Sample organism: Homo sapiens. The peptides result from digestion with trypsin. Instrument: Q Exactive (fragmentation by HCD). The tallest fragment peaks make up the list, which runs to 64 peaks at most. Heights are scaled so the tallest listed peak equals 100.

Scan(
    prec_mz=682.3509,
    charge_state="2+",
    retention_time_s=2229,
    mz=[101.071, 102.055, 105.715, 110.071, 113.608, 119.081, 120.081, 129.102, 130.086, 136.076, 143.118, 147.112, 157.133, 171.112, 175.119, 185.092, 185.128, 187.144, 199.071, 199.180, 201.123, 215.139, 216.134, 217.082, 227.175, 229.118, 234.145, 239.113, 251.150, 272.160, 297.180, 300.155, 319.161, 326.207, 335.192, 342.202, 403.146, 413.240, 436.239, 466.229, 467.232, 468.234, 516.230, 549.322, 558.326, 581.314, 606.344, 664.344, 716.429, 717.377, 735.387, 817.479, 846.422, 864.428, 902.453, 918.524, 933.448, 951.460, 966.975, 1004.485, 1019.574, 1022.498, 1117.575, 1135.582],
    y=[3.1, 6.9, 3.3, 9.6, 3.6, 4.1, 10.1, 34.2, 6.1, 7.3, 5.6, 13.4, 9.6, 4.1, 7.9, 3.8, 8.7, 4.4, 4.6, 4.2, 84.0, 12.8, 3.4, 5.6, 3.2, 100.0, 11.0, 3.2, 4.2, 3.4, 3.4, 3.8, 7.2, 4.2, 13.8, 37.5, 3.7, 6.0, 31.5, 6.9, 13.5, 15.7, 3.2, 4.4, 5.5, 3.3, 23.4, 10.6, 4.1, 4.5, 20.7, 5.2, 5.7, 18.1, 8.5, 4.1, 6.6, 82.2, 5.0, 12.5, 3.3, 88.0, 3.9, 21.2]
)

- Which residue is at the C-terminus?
  Lysine (K)

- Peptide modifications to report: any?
  Yes. Modification entry: deamidation on N1.

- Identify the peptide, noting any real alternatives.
  N[Deamidated]LLASEEGITTSK
P(correct): 0.98

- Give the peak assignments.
  102.055 imm. E, 129.102 y1-H2O, 130.086 y1-NH3, 143.118 internal GI-CO, 147.112 y1, 157.133 internal LA-CO, 171.112 internal GI, 185.128 internal LA, 187.144 internal IT-CO, 199.071 internal SE-H2O, 199.180 internal LL-CO, 201.123 a2, 215.139 internal IT, 216.134 y2-H2O, 217.082 internal SE, 227.175 internal LL, 229.118 b2, 234.145 y2, 272.160 internal LAS, 300.155 internal EGI, 335.192 y3, 342.202 b3, 403.146 internal SEEG, 413.240 b4, 436.239 y4, 467.232 y9-H2O++, 549.322 y5, 606.344 y6, 717.377 y7-H2O, 735.387 y7, 846.422 y8-H2O, 864.428 y8, 933.448 y9-H2O, 951.460 y9, 1004.485 y10-H2O, 1022.498 y10, 1117.575 y11-H2O, 1135.582 y11

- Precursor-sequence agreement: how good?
  The expected m/z is 682.3512, making the error -0.4 ppm.

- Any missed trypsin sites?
  No, none.

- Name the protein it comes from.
  Myomesin-1 (MYOM1, P52179), residues 170 to 182.

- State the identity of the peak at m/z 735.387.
  m/z 735.387 represents y7, namely the last 7 residues (EGITTSK), charge 1+.